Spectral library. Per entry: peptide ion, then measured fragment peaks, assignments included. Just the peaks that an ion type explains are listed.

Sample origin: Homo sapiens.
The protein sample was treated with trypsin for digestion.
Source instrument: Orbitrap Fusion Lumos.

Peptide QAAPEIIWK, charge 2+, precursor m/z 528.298
	peak 101.071 / 80 <a1>
	peak 102.055 / 41 <E immonium>
	peak 129.102 / 203 <y1-H2O>
	peak 130.087 / 111 <y1-NH3>
	peak 141.102 / 53 <int. AP-CO>
	peak 147.113 / 333 <y1>
	peak 159.092 / 220 <W immonium>
	peak 169.097 / 36 <int. AP>
	peak 172.108 / 253 <a2>
	peak 182.093 / 177 <b2-H2O>
	peak 183.077 / 118 <b2-NH3>
	peak 199.108 / 90 <int. PE-CO>
	peak 200.104 / 242 <b2>
	peak 227.103 / 326 <int. PE>
	peak 253.130 / 151 <b3-H2O>
	peak 254.114 / 135 <b3-NH3>
	peak 271.141 / 150 <b3>
	peak 316.166 / 87 <y2-NH3>
	peak 333.193 / 562 <y2>
	peak 340.188 / 311 <int. PEI>
	peak 393.233 / 999 <y6(2+)>
	peak 411.225 / 53 <int. APEI>
	peak 446.279 / 243 <y3>
	peak 453.273 / 152 <int. PEII>
	peak 479.227 / 133 <b5-H2O>
	peak 480.216 / 80 <b5-NH3>
	peak 519.294 / 723 <precursor-H2O(2+)>
	peak 559.362 / 239 <y4>
	peak 592.312 / 340 <b6-H2O>
	peak 639.352 / 79 <int. PEIIW>
	peak 670.390 / 45 <y5-H2O>
	peak 688.407 / 206 <y5>
	peak 705.397 / 306 <b7-H2O>
	peak 785.459 / 760 <y6>
	peak 856.495 / 366 <y7>
	peak 927.540 / 49 <y8>
Match confidence: 99%

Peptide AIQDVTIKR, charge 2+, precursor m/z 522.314
	peak 101.071 / 113 <Q immonium>
	peak 157.134 / 999 <a2>
	peak 173.130 / 82 <int. VT-CO>
	peak 175.120 / 126 <y1>
	peak 185.129 / 401 <b2>
	peak 201.125 / 45 <int. VT>
	peak 242.152 / 39 <int. IQ>
	peak 244.095 / 126 <int. QD>
	peak 303.216 / 84 <y2>
	peak 313.187 / 62 <b3>
	peak 416.301 / 59 <y3>
	peak 421.253 / 280 <y7-H2O(2+)>
	peak 421.748 / 416 <y7-NH3(2+)>
	peak 428.215 / 78 <b4>
	peak 430.258 / 240 <y7(2+)>
	peak 486.798 / 83 <y8(2+)>
	peak 517.351 / 251 <y4>
	peak 616.422 / 235 <y5>
	peak 731.449 / 519 <y6>
	peak 841.488 / 60 <y7-H2O>
	peak 842.487 / 141 <y7-NH3>
	peak 859.510 / 900 <y7>
Match confidence: 99%

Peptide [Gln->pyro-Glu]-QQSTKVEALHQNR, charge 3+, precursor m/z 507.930
	peak 110.072 / 411 <H immonium>
	peak 240.099 / 480 <b2>
	peak 277.644 / 849 <y4(2+)>
	peak 417.222 / 999 <y3>
	peak 483.766 / 253 <y8(2+)>
	peak 502.261 / 746 <precursor-NH3(3+)>
	peak 554.284 / 919 <y4>
	peak 598.339 / 255 <y10(2+)>
	peak 655.352 / 220 <b6>
	peak 784.395 / 263 <b7>
	peak 966.517 / 253 <y8>
Match confidence: 99%

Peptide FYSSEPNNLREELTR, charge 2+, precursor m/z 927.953
	peak 112.087 / 26 <R-NH3 immonium>
	peak 120.081 / 141 <F immonium>
	peak 136.076 / 140 <Y immonium>
	peak 158.092 / 37 <y1-NH3>
	peak 175.119 / 463 <y1>
	peak 251.103 / 21 <int. YS>
	peak 259.141 / 75 <y2-NH3>
	peak 276.167 / 58 <y2>
	peak 283.145 / 425 <a2>
	peak 311.140 / 234 <b2>
	peak 326.148 / 24 <int. PNN>
	peak 380.162 / 36 <b3-H2O>
	peak 389.252 / 262 <y3>
	peak 398.172 / 121 <b3>
	peak 467.193 / 75 <b4-H2O>
	peak 507.275 / 24 <y8-NH3(2+)>
	peak 515.789 / 62 <y8(2+)>
	peak 518.296 / 215 <y4>
	peak 564.298 / 44 <y9-NH3(2+)>
	peak 586.252 / 49 <a5>
	peak 596.238 / 62 <b5-H2O>
	peak 612.824 / 134 <y10-NH3(2+)>
	peak 614.245 / 27 <b5>
	peak 621.337 / 999 <y10(2+)>
	peak 629.328 / 33 <y5-H2O>
	peak 647.339 / 94 <y5>
	peak 677.344 / 31 <y11-NH3(2+)>
	peak 685.857 / 52 <y11(2+)>
	peak 729.375 / 54 <y12(2+)>
	peak 764.381 / 40 <y13-NH3(2+)>
	peak 772.890 / 85 <y13(2+)>
	peak 773.393 / 91 <y13(2+) isotope>
	peak 786.413 / 73 <y6-NH3>
	peak 854.428 / 76 <y14(2+)>
	peak 899.490 / 58 <y7-NH3>
	peak 916.521 / 24 <y7>
	peak 918.956 / 289 <precursor-H2O(2+)>
	peak 919.451 / 658 <precursor-NH3(2+)>
	peak 1013.545 / 41 <y8-NH3>
	peak 1127.585 / 58 <y9-NH3>
	peak 1224.642 / 620 <y10-NH3>
	peak 1241.667 / 64 <y10>
	peak 1337.626 / 102 <b11>
	peak 1353.689 / 62 <y11-NH3>
	peak 1438.674 / 37 <a12>
	peak 1440.710 / 78 <y12-NH3>
	peak 1466.667 / 130 <b12>
	peak 1467.663 / 134 <b12 isotope>
	peak 1527.750 / 147 <y13-NH3>
	peak 1579.746 / 23 <b13>
	peak 1580.761 / 42 <b13 isotope>
	peak 1662.794 / 28 <b14-H2O>
	peak 1663.776 / 33 <b14-NH3>
	peak 1680.797 / 93 <b14>
Match confidence: 99%

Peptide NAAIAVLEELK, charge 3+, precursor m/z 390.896
	peak 129.103 / 999 <y1-H2O>
	peak 130.087 / 190 <y1-NH3>
	peak 147.114 / 617 <y1>
	peak 186.089 / 512 <b2>
	peak 257.126 / 899 <b3>
	peak 260.199 / 696 <y2>
	peak 370.210 / 460 <b4>
	peak 371.231 / 351 <y3-H2O>
	peak 372.177 / 410 <int. LEE>
	peak 500.275 / 359 <y4-H2O>
	peak 518.285 / 555 <y4>
	peak 631.372 / 603 <y5>
Match confidence: 99%